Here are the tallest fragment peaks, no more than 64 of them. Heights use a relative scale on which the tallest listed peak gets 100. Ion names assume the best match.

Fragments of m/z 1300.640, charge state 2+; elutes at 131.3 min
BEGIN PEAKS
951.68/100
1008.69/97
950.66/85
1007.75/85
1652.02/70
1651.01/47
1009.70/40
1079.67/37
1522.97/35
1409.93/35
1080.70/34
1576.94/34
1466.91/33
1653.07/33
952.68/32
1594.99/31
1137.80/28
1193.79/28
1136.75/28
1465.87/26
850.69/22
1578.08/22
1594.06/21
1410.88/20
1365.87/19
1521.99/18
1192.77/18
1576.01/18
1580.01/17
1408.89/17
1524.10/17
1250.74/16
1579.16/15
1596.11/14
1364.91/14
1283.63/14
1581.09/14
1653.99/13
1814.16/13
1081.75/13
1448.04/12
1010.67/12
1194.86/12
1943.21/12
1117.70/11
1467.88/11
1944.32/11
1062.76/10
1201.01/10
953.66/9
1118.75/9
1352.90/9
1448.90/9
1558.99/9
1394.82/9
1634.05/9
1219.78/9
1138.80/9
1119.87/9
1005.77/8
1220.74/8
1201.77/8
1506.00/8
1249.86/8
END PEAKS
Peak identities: nothing assigned
Proposed sequence: not identified
Neutral mass: 2599.265 Da

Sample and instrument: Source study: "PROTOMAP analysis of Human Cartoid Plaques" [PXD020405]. Sampled organism(s): Homo sapiens. Sample details: material: carotid atherosclerotic plaque tissue; clinical group: carotid atherosclerosis; method: SDS-PAGE in-gel tryptic digest, label-free LC-MS/MS; fraction: gel band 1. Digestion of the proteins employed trypsin. Precursor fragmentation: CID. Fragment tolerance: 0.5 m/z.